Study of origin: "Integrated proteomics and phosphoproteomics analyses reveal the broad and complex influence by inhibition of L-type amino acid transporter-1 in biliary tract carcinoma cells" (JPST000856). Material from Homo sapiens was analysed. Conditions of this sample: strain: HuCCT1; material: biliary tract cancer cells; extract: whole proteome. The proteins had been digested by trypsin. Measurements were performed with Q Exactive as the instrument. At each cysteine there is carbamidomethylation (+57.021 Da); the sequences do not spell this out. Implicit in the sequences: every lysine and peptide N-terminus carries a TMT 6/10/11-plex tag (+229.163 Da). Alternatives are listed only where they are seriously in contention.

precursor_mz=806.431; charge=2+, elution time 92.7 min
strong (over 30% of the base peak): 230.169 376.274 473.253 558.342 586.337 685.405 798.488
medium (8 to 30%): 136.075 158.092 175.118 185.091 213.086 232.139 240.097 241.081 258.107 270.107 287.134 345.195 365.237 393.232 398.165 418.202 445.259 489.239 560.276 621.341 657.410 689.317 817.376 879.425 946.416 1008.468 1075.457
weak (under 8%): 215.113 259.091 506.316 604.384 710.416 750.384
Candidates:
  YIDQ(deam)EELN(deam)K | confident
Formula: C66[13C]8H116N12[15N]2O25; Calculated monoisotopic mass: 1610.8445 Da; Backbone bonds with an ion: 7 of 8; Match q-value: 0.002; Observed mass: 1610.847 Da; Stretches of unproven order: L7-N8
Matched peaks: {"y1": 376.274, "y3": 604.384, "b1": 393.232, "b2": 506.316, "b3": 621.341, "b4": 750.384, "b5": 879.425, "b6": 1008.468, "a1": 365.237, "imm Y": 136.075, "cleaved tag": 230.169}